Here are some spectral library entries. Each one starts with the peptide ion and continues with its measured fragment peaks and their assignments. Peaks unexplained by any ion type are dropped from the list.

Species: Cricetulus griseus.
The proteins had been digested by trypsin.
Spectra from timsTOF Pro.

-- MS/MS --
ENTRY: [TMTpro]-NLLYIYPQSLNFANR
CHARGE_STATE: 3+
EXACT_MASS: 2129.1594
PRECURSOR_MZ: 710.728
       MZ      Int. Annotation
-----------------------------
   136.08       100 immonium Y
   419.26        14        b1
   532.34        34        b2
   645.42        53        b3
   734.40        11        y6
   780.49        12        a4
   808.49        45        b4
   821.43        17        y7
   921.57        16        b5
   949.48         7        y8
  1029.52         6    y9-NH3
  1046.54        53        y9
Estimated confidence: 99%